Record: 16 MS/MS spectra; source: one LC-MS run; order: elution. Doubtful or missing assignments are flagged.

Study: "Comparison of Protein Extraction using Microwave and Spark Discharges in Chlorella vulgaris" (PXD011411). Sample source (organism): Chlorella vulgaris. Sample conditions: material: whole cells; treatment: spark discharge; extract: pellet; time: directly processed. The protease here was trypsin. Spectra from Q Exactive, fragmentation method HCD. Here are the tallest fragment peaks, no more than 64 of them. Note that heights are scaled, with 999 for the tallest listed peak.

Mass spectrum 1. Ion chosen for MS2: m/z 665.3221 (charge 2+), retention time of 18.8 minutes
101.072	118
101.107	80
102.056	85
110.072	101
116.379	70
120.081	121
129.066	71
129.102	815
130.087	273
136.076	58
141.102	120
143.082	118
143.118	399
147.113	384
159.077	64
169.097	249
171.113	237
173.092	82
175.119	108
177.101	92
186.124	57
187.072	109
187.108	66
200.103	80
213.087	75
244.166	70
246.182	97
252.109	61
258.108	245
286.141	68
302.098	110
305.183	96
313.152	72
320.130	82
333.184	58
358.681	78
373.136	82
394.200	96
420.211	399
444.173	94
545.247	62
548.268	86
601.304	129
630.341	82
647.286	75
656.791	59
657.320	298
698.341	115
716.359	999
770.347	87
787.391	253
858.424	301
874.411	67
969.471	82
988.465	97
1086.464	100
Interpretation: VADGEAAPAQN[+0.9840]GTK
Conf.: 0.90
Fragment assignments:
101.07 → Imm-Q
101.11 → Imm-K
102.06 → Imm-E
129.10 → y1-18
130.09 → y1-17
141.10 → int AP-28
143.08 → int AA
143.12 → a2
147.11 → y1
159.08 → int GT
169.10 → int AP
171.11 → b2
187.07 → int AD
200.10 → int AQ
258.11 → int GEA
286.14 → b3
302.10 → int DGE
305.18 → y3
358.68 → y7(2+)
373.14 → int ADGE
394.20 → y8(2+)
420.21 → y4
548.27 → y5
601.30 → y6-18
698.34 → y7-18
716.36 → y7
787.39 → y8
858.42 → y9
969.47 → y10-18

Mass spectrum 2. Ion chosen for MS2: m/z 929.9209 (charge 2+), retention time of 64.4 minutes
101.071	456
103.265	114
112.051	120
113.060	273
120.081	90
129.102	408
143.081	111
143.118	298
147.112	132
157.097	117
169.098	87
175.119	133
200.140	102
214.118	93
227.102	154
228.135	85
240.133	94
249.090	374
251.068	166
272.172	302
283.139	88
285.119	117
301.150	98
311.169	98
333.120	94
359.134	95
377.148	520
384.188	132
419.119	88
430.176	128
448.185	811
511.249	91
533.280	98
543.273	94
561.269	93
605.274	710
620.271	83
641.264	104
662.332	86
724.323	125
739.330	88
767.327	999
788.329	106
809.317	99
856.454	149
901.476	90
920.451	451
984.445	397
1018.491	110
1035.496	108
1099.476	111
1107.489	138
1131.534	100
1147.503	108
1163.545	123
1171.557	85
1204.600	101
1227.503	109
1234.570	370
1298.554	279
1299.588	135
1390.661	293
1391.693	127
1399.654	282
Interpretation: M[+15.9949]TQAIAQDPVFM[+31.9898]EMAK
Conf.: 0.50
Close rivals: M[+15.9949]TQAIAQDPVFMEM[+31.9898]AK (0.35)
Too few site-determining ions to place the modification firmly.
Fragment assignments (first sequence):
101.07 → Imm-Q
120.08 → Imm-F
129.10 → y1-18
147.11 → y1
200.14 → y2-18
249.09 → b2
283.14 → int TQA-18
301.15 → int TQA
359.13 → b3-18
377.15 → b3
384.19 → b4-64
430.18 → b4-18
448.19 → b4
561.27 → b5
641.26 → y5
788.33 → y6
984.45 → y8
1099.48 → y9

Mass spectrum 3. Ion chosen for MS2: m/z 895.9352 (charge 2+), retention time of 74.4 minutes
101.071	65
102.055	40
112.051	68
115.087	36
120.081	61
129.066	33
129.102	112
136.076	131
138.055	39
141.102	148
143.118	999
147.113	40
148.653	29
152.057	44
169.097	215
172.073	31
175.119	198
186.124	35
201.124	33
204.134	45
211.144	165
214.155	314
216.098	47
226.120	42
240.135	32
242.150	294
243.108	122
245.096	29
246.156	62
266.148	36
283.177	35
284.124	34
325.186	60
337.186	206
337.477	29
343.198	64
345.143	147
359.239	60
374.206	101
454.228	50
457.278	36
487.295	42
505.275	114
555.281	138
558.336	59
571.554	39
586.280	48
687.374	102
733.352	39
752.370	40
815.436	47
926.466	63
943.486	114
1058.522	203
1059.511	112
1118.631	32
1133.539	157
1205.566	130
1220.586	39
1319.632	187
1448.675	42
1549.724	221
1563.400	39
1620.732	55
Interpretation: [+57.0215]-IATENFDQQEAQLAR
Conf.: 0.70
Fragment assignments:
101.07 → Imm-Q
102.06 → Imm-E
120.08 → Imm-F
143.12 → a1
175.12 → y1
214.16 → a2
242.15 → b2
246.16 → y2
325.19 → b3-18
343.20 → b3
345.14 → int TEN
359.24 → y3
454.23 → b4-18
487.30 → y4
558.34 → y5
586.28 → b5
687.37 → y6
733.35 → b6
815.44 → y7
926.47 → y8-17
943.49 → y8
1058.52 → y9
1319.63 → y11
1448.68 → y12
1549.72 → y13

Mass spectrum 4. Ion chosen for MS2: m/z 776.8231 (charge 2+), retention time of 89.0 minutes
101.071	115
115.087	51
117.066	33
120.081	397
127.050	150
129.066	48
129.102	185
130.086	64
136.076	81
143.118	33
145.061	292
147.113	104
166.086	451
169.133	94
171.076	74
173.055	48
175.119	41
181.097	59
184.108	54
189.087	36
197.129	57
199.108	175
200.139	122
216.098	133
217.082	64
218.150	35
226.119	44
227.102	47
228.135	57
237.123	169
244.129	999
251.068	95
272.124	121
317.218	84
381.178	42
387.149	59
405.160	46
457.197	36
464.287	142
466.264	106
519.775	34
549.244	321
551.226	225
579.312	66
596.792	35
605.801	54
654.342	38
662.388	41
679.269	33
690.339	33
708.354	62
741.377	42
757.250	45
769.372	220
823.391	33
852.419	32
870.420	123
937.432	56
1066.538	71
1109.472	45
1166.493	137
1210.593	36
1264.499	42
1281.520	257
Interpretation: [+57.0215]-DVDGGDNDEDFGLK
Conf.: 0.80
Close rivals: D[+57.0215]VDGGDNDEDFGLK (0.10)
Too few site-determining ions to place the modification firmly.
Fragment assignments (first sequence):
120.08 → Imm-F
129.10 → y1-18
130.09 → y1-17
145.06 → a1
147.11 → y1
173.06 → b1
244.13 → a2
272.12 → b2
317.22 → y3
387.15 → b3
464.29 → y4
579.31 → y5
690.34 → y6-18
708.35 → y6
937.43 → y8
1109.47 → y10
1166.49 → y11
1264.50 → y12-17
1281.52 → y12

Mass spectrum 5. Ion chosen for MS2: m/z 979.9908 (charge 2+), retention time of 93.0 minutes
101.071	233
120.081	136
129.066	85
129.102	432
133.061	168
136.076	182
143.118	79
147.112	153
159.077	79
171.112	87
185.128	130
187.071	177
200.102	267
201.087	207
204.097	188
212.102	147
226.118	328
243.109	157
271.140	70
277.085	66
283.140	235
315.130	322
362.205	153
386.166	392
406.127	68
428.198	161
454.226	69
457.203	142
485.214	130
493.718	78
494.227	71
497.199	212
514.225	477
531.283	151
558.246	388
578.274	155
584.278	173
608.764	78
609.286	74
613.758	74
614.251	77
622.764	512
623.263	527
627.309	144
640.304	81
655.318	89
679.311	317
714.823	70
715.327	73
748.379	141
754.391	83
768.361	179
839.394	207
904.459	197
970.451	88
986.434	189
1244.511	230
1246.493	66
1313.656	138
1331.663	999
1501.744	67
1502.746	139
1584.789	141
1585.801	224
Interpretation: DAQAAGIPAC[+57.0215]VGVAVTDGTGK selected as M+1
Conf.: 0.99
Fragment assignments:
101.07 → Imm-Q
129.10 → y1-18
147.11 → y1
159.08 → a2
187.07 → b2
200.10 → int AAG
271.14 → int AQA
315.13 → b3
362.21 → y4
386.17 → b4
428.20 → int PAC[+57.0215]V
457.20 → b5
485.21 → int PAC[+57.0215]VG
497.20 → b6-17
514.23 → b6
578.27 → y6
627.31 → b7
748.38 → y8
1313.66 → y14-18
1331.66 → y14

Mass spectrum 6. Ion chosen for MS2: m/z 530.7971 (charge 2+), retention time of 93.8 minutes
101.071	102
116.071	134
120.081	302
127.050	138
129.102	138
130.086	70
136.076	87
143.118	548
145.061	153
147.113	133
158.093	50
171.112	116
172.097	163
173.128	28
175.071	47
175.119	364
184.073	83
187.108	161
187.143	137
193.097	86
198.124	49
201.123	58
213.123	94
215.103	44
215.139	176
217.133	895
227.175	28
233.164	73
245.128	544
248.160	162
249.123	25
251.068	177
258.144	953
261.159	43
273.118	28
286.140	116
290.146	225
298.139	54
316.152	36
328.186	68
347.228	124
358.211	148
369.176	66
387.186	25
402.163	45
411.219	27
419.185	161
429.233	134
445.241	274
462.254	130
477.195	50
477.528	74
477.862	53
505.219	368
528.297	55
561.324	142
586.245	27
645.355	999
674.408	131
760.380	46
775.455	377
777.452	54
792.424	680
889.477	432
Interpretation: [+57.0215]-DLTLVDVTK
Conf.: 0.55
Close rivals: D[+57.0215]LTLVDVTK (0.10)
Too few site-determining ions to place the modification firmly.
Fragment assignments (first sequence):
129.10 → y1-18
130.09 → y1-17
145.06 → a1
147.11 → y1
248.16 → y2
258.14 → a2
286.14 → b2
298.14 → int DVT-18
316.15 → int DVT
328.19 → int LVD
347.23 → y3
369.18 → b3-18
387.19 → b3
429.23 → int TLVD
462.25 → y4
561.32 → y5
674.41 → y6
775.46 → y7

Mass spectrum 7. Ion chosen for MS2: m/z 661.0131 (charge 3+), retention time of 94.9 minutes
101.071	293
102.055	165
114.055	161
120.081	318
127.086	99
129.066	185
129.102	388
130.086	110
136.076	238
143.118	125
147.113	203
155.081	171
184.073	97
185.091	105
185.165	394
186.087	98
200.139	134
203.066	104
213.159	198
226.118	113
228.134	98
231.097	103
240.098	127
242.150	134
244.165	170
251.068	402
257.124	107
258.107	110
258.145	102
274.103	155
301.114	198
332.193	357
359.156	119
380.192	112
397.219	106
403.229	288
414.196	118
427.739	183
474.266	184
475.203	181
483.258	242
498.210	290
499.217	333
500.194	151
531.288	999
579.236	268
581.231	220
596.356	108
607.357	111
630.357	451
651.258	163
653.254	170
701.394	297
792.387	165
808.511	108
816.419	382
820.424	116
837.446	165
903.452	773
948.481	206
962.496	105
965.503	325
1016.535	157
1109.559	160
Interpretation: [+26.0157]-AGNKPITEQISDAVGAAGQK
Conf.: 0.80
Fragment assignments:
101.07 → Imm-Q
102.06 → Imm-E
127.09 → a2
129.07 → int GA
129.10 → y1-18
130.09 → y1-17
147.11 → y1
155.08 → b2
186.09 → int GQ
203.07 → int SD
228.13 → int AVG
231.10 → int TE
240.10 → int EQ-18
242.15 → int QI
257.12 → int AGQ
258.11 → int EQ
258.15 → y2-17
274.10 → int SDA
332.19 → y3
359.16 → int TEQ
380.19 → b4-17
397.22 → b4
403.23 → y4
474.27 → y5
483.26 → b9(2+)
531.29 → y6
607.36 → b6
630.36 → y7
701.39 → y8
816.42 → y9
820.42 → b8-17
837.45 → b8
903.45 → y10
948.48 → b9-17
965.50 → b9
1016.54 → y11

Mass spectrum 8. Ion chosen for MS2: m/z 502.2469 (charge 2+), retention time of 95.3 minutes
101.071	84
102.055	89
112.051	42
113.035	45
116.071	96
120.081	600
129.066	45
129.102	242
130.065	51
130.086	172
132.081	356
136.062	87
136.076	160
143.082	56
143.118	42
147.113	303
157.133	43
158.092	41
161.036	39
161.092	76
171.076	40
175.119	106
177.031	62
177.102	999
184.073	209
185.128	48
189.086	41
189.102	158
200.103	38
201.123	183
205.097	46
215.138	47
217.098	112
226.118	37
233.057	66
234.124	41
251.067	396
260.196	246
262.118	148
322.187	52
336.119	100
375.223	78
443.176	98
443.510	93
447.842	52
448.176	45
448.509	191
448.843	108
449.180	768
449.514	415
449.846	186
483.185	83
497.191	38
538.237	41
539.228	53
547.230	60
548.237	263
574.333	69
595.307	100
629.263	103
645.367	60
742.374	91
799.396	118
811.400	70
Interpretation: [+57.0215]-FGFGYDIK
Conf.: 0.90
Fragment assignments:
120.08 → Imm-F
129.10 → y1-18
130.09 → y1-17
136.08 → Imm-Y
147.11 → y1
177.10 → a1
205.10 → b1
234.12 → a2
260.20 → y2
262.12 → b2
336.12 → int GYD
375.22 → y3
483.19 → int FGYD
595.31 → y5
742.37 → y6
799.40 → y7

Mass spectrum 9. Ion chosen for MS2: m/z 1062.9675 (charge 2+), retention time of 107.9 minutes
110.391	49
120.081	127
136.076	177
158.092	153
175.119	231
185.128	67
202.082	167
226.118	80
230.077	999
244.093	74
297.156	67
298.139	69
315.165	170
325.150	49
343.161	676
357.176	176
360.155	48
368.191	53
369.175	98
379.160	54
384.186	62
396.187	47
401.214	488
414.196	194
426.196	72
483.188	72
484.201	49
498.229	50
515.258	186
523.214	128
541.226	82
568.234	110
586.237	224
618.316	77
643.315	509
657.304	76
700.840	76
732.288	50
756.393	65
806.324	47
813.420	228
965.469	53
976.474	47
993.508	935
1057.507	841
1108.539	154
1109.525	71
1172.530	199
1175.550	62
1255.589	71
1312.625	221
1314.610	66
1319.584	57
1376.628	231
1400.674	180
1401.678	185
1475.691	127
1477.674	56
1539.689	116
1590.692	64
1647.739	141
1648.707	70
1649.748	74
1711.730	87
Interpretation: [+57.0215]-GDLAGDYGFDPM[+15.9949]GLGANPER
Conf.: 0.65
Close rivals: GD[+57.0215]LAGDYGFDPM[+15.9949]GLGANPER (0.05)
Too few site-determining ions to place the modification firmly.
Fragment assignments (first sequence):
120.08 → Imm-F
136.08 → Imm-Y
158.09 → y1-17
175.12 → y1
185.13 → int LA
202.08 → a2
230.08 → b2
244.09 → int AGD
315.17 → a3
325.15 → b3-18
343.16 → b3
357.18 → int DLAG
360.16 → int FDP
384.19 → y3-17
396.19 → b4-18
401.21 → y3
414.20 → b4
483.19 → int DYGF
498.23 → y4-17
515.26 → y4
568.23 → b6-18
586.24 → b6
643.32 → y6
756.39 → y7
806.32 → b8
813.42 → y8
993.51 → y10-64
1057.51 → y10
1108.54 → y11-64
1172.53 → y11
1312.63 → y13-64
1319.58 → y12
1376.63 → y13
1475.69 → y14-64
1539.69 → y14
1647.74 → y16-64
1711.73 → y16

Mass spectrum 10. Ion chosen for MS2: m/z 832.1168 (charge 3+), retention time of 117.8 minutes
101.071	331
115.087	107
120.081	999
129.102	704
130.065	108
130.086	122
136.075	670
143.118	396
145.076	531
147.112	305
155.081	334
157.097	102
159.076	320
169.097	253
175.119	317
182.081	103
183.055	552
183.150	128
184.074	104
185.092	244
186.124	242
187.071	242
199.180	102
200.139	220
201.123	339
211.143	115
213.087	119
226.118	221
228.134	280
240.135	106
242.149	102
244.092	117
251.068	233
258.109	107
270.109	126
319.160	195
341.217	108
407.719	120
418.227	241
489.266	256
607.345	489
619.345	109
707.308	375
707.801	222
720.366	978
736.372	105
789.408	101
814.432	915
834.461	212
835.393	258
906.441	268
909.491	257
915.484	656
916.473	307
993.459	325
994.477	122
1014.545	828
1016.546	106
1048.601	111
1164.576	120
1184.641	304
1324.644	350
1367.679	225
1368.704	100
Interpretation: VDGKPLIEGVGSSAGIVTPDIAVGDK
Conf.: 0.90
Fragment assignments:
129.10 → y1-18
130.09 → y1-17
147.11 → y1
228.13 → int AVG
240.14 → b5-18(2+)
242.15 → int AGI
319.16 → y3
341.22 → int AGIV
407.72 → y8(2+)
418.23 → y4
489.27 → y5
619.35 → y13-18(2+)
814.43 → y8
834.46 → b8-18
909.49 → b9
915.48 → y9
1014.55 → y10
1184.64 → y12

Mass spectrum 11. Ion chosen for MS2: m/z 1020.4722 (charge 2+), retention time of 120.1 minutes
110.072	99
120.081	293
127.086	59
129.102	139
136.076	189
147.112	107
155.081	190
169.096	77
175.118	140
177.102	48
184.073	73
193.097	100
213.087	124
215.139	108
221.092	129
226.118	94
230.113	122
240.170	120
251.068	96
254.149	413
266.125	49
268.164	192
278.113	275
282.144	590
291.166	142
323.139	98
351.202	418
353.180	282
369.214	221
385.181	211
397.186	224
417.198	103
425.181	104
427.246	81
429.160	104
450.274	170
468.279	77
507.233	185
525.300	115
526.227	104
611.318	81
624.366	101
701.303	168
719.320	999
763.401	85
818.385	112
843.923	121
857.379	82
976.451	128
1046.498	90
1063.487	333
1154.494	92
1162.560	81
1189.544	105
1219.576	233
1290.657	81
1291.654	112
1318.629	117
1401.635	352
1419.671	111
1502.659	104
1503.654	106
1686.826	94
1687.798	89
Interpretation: GYGFITPDSGGEDLFVHQT
Conf.: 0.90
Fragment assignments:
110.07 → Imm-H
120.08 → Imm-F
136.08 → Imm-Y
193.10 → a2
221.09 → b2
230.11 → y2-18
278.11 → b3
385.18 → y3
397.19 → a4
425.18 → b4
1189.54 → y11
1401.64 → y13
1502.66 → y14
1503.65 → y14 isotope

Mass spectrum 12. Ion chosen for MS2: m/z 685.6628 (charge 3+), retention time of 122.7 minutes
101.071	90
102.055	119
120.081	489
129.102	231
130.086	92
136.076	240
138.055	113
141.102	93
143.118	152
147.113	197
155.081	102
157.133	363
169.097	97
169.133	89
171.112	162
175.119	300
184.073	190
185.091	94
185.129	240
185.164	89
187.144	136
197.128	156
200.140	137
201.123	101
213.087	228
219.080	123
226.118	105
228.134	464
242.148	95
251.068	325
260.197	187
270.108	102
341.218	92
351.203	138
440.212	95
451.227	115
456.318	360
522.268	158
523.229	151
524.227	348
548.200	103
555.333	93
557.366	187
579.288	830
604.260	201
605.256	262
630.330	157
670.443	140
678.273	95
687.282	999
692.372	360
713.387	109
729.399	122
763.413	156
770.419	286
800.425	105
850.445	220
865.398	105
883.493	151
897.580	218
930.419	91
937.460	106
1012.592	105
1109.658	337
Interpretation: AIN[+0.9840]DM[+15.9949]VAGLDTSSALGAFER
Conf.: 0.70
Close rivals: AINDM[+15.9949]VAGLDTSSALGAFER selected as M+1 (0.10)
The extra dalton could be deamidation or an isotope peak.
Fragment assignments (first sequence):
102.06 → Imm-E
120.08 → Imm-F
157.13 → a2
175.12 → y1
185.13 → b2
226.12 → y3(2+)
228.13 → int VAG
242.15 → int AGL
341.22 → int VAGL
451.23 → y3
522.27 → y4
579.29 → y5
692.37 → y6
763.41 → y7
850.45 → y8
937.46 → y9

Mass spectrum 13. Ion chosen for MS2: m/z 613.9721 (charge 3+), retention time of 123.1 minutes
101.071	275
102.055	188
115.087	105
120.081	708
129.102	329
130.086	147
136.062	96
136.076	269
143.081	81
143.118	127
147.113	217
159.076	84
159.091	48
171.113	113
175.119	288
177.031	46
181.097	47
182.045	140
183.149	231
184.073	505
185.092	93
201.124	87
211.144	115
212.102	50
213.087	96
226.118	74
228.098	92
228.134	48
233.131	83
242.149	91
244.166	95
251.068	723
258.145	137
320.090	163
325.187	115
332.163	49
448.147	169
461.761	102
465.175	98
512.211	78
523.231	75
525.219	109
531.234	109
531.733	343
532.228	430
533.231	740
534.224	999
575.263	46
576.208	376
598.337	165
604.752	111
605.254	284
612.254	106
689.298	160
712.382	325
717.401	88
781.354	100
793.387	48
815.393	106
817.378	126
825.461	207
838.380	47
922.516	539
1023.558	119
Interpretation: [+57.0215]-DM[+15.9949]QQLQTPLNFYLR
Conf.: 0.85
Fragment assignments:
101.07 → Imm-Q
120.08 → Imm-F
136.08 → Imm-Y
175.12 → y1
320.09 → b2
325.19 → int PLN
448.15 → b3
461.76 → y7(2+)
512.21 → b4-64
576.21 → b4
598.34 → y4
689.30 → b5
712.38 → y5
825.46 → y6
922.52 → y7
1023.56 → y8

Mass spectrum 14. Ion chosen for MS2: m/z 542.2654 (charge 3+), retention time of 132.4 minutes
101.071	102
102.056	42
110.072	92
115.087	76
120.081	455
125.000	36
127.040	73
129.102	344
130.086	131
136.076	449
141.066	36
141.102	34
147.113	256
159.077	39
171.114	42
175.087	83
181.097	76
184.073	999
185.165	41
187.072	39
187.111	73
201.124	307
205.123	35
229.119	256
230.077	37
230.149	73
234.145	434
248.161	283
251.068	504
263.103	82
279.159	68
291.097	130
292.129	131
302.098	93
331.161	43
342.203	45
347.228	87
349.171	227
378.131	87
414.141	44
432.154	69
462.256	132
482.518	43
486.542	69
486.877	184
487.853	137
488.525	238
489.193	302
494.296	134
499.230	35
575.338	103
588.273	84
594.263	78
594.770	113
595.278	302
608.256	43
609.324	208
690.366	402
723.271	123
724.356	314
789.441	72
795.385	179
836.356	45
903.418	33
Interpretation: YQW[+15.9949]DNLVDLLDSK
Conf.: 0.70
Fragment assignments:
101.07 → Imm-Q
129.10 → y1-18
130.09 → y1-17
136.08 → Imm-Y
147.11 → y1
175.09 → y3(2+)
234.15 → y2
292.13 → b2
331.16 → y3-18
342.20 → int DLL
349.17 → y3
432.15 → int W[+15.9949]DN
462.26 → y4
575.34 → y5
690.37 → y6
723.27 → b5
789.44 → y7
836.36 → b6

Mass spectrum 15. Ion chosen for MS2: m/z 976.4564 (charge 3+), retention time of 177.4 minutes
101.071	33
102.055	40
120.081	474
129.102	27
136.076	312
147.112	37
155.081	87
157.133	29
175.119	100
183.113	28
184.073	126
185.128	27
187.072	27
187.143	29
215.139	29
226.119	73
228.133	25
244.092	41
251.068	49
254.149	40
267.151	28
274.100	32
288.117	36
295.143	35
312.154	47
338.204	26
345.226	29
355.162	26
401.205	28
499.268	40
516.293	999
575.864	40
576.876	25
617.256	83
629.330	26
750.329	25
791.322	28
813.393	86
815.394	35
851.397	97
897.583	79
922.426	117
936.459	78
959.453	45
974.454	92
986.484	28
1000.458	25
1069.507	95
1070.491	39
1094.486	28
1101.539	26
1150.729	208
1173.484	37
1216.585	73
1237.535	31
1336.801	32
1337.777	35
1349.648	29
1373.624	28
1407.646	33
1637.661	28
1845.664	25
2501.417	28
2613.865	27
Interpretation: LTDALDDAGLAYASGEFFFAGYDPPFR selected as M+1
Conf.: 0.90
Fragment assignments:
102.06 → Imm-E
120.08 → Imm-F
136.08 → Imm-Y
157.13 → int AL-28
175.12 → y1
185.13 → int AL
187.07 → int DA
187.14 → a2
215.14 → b2
244.09 → int DAG
267.15 → int FF-28
288.12 → int TDA
295.14 → int FF
312.15 → b3-18
401.21 → b4
499.27 → y4-17
516.29 → y4
815.39 → b8
851.40 → y7
922.43 → y8
1069.51 → y9
1216.59 → y10

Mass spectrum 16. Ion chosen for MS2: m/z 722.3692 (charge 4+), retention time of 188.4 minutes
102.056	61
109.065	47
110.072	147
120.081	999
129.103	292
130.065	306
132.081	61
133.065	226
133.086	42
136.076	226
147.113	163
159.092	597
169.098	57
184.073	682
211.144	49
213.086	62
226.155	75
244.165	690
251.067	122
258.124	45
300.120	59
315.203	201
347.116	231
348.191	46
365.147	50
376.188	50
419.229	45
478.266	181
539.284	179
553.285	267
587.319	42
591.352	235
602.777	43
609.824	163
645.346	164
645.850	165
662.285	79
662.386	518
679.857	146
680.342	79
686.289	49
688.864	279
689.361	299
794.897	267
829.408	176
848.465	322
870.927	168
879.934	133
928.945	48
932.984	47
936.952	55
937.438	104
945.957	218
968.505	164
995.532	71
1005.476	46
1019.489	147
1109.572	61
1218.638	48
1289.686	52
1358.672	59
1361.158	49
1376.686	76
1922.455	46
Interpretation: KGPIENLTDHLASPDSTNFWAIYAPK selected as M+1
Conf.: 0.99
Fragment assignments:
102.06 → Imm-E
110.07 → Imm-H
120.08 → Imm-F
129.10 → y1-18
133.09 → b3-18(2+)
136.08 → Imm-Y
147.11 → y1
159.09 → Imm-W
169.10 → b2-17
211.14 → int PI
213.09 → int PD
226.16 → y2-18
244.17 → y2
258.12 → int WA
300.12 → int SPD
315.20 → y3
348.19 → int AIY
419.23 → int AIYA
478.27 → y4
553.29 → b10(2+)
591.35 → y5
609.82 → b11(2+)
645.35 → b12(2+)
645.85 → b12(2+) isotope
662.39 → y6
679.86 → b13-18(2+)
680.34 → b13-17(2+)
688.86 → b13(2+)
689.36 → b13(2+) isotope
794.90 → b15(2+)
829.41 → b16-18(2+)
848.47 → y7
879.93 → b17-18(2+)
936.95 → b18-18(2+)
937.44 → b18-17(2+)
945.96 → b18(2+)
968.51 → b9
995.53 → y8
1019.49 → b19(2+)
1109.57 → y9
1218.64 → b11
1289.69 → b12
1361.16 → b25-18(2+)